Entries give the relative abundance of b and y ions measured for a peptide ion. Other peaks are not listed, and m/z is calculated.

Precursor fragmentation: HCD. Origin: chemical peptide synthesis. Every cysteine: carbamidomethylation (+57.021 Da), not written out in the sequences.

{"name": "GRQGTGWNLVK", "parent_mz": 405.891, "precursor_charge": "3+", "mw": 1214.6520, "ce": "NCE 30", "masses": [147.113,171.598,214.130,246.181,250.632,330.197,342.188,359.265,372.183,399.210,429.204,473.308,485.746,500.258,557.279,659.388,716.409,743.358,857.401,970.485], "heights": [75.0,2.0,36.0,59.0,9.0,3.0,28.0,34.0,7.0,45.0,3.0,100.0,2.0,28.0,65.0,32.0,68.0,12.0,18.0,2.0], "ion": ["y1","b3 2+","b2","y2","b5 2+","y5 2+","b3","y3","b7 2+","b4","b8 2+","y4","b9 2+","b5","b6","y5","y6","b7","b8","b9"]}

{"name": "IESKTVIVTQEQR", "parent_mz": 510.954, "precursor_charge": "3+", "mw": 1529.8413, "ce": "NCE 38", "masses": [175.119,243.134,280.643,303.178,331.167,432.220,458.261,559.309,560.279,658.377,661.326,760.395,771.461,873.479,972.547,1073.595], "heights": [31.0,19.0,2.0,28.0,2.0,33.0,3.0,6.0,43.0,20.0,100.0,42.0,13.0,16.0,8.0,10.0], "ion": ["y1","b2","y4 2+","y2","y5 2+","y3","b4","b5","y4","b6","y5","y6","b7","y7","y8","y9"]}

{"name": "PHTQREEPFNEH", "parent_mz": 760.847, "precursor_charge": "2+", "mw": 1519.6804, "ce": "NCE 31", "masses": [156.077,235.119,285.119,399.162,439.709,618.791,620.326,643.283,643.792,683.313,712.321,749.369,878.411,1057.470,1122.533,1236.576,1286.576,1365.618], "heights": [100.0,54.0,13.0,14.0,5.0,15.0,6.0,27.0,5.0,26.0,31.0,7.0,45.0,6.0,13.0,22.0,14.0,44.0], "ion": ["y1","b2","y2","y3","b7 2+","b10 2+","b5","y5","y10 2+","b11 2+","y11 2+","b6","b7","y8","b9","b10","y10","b11"]}

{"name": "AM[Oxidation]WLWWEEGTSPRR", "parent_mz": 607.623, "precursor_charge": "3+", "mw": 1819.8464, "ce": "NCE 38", "masses": [175.119,219.080,337.191,401.712,405.159,428.273,466.233,515.305,518.243,559.273,616.353,652.313,673.374,708.855,801.894,931.459,1117.538,1303.618], "heights": [37.0,69.0,20.0,23.0,27.0,7.0,16.0,4.0,3.0,57.0,3.0,100.0,18.0,51.0,61.0,12.0,11.0,4.0], "ion": ["y1","b2","y6 2+","y7 2+","b3","y3","y8 2+","y4","b4","y9 2+","y5","y10 2+","y6","y11 2+","y12 2+","y8","y9","y10"]}

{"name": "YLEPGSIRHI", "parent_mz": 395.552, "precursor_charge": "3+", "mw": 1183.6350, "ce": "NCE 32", "masses": [132.102,269.161,269.677,277.155,313.193,341.703,390.230,406.197,425.262,511.293,538.346,625.378,682.399,760.388,779.452,908.495], "heights": [12.0,19.0,1.0,13.0,6.0,12.0,94.0,2.0,26.0,13.0,19.0,25.0,100.0,5.0,63.0,2.0], "ion": ["y1","y2","y4 2+","b2","y5 2+","y6 2+","y7 2+","b3","y3","y9 2+","y4","y5","y6","b7","y7","y8"]}

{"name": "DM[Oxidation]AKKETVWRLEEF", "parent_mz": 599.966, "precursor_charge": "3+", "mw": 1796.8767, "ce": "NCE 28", "masses": [166.086,263.070,295.129,334.107,360.173,410.697,460.231,540.280,590.297,631.322,668.848,687.864,693.357,719.339,732.896,752.385,768.414,816.906,879.436,978.504,1079.552], "heights": [100.0,23.3,6.7,6.7,6.7,10.0,13.3,3.3,6.7,10.0,6.7,6.7,16.7,6.7,6.7,43.3,26.7,73.3,63.3,13.3,6.7], "ion": ["y1","b2","y2","b3","b6 2+","b7 2+","b8 2+","y8 2+","b5","b10 2+","y10 2+","b11 2+","y5","b6","y11 2+","b12 2+","y12 2+","b13 2+","y6","y7","y8"]}

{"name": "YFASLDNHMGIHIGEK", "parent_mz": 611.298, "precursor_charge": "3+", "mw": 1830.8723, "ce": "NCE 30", "masses": [147.113,311.139,333.177,382.176,446.261,511.266,568.287,583.320,625.801,682.343,696.404,697.319,725.859,753.425,761.378,834.912,884.466,1021.525,1135.568,1250.595], "heights": [8.0,20.0,14.0,4.0,11.0,6.0,12.0,10.0,9.0,10.0,1.0,4.0,30.0,14.0,100.0,28.0,14.0,6.0,4.0,4.0], "ion": ["y1","b2","y3","b3","y4","y9 2+","y10 2+","y5","y11 2+","y12 2+","y6","b6","y13 2+","y7","y14 2+","y15 2+","y8","y9","y10","y11"]}

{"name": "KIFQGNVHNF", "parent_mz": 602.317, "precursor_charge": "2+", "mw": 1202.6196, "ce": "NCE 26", "masses": [166.086,242.186,280.129,389.255,408.193,417.188,462.756,481.728,516.257,517.313,519.778,538.270,630.299,687.321,787.446,815.379,924.505,962.448,1075.532], "heights": [3.0,14.0,29.0,6.0,2.0,26.0,48.0,5.0,5.0,4.0,100.0,2.0,3.0,25.0,27.0,13.0,40.0,70.0,24.0], "ion": ["y1","b2","y2","b3","y7 2+","y3","b8 2+","y8 2+","y4","b4","b9 2+","y9 2+","y5","y6","b7","y7","b8","y8","y9"]}

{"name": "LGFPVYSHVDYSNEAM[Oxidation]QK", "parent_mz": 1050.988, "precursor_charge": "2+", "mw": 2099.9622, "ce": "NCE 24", "masses": [892.401,965.936,986.425,1000.525,1101.452,1337.579,1424.611], "heights": [100.0,28.6,14.3,14.3,28.6,14.3,28.6], "ion": ["y15 2+","y16 2+","y8","b9","y9","y11","y12"]}

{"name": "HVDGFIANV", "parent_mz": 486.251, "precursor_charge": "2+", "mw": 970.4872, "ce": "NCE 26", "masses": [118.086,232.129,237.135,303.166,335.171,352.162,370.690,409.183,556.251,669.336,740.373,854.416], "heights": [14.0,32.0,8.0,6.0,9.0,4.0,10.0,2.0,83.0,100.0,61.0,27.0], "ion": ["y1","y2","b2","y3","b6 2+","b3","b7 2+","b4","b5","b6","b7","b8"]}

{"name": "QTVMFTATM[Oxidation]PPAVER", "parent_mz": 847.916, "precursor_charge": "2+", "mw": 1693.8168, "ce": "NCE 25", "masses": [175.119,230.114,329.182,460.222,618.308,668.373,683.828,815.408,916.456,987.493,1027.459,1088.541,1235.609,1366.649,1465.718], "heights": [4.0,16.0,21.0,6.0,5.0,100.0,4.0,35.0,34.0,31.0,13.0,49.0,35.0,20.0,8.0], "ion": ["y1","b2","b3","b4","y11 2+","y6","y12 2+","y7","y8","y9","b9","y10","y11","y12","y13"]}

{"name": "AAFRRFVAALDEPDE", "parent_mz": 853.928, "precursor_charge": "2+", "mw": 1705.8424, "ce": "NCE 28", "masses": [360.140,552.327,609.841,674.362,780.402], "heights": [12.8,2.6,100.0,28.2,46.1], "ion": ["y3","b10 2+","b11 2+","b12 2+","b14 2+"]}

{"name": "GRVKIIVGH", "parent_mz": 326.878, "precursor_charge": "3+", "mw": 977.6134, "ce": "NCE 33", "masses": [156.077,213.098,214.130,277.692,312.167,313.198,425.251,441.293,554.377], "heights": [100.0,88.0,39.0,9.0,33.0,8.0,11.0,64.0,7.0], "ion": ["y1","y2","b2","b5 2+","y3","b3","y4","b4","b5"]}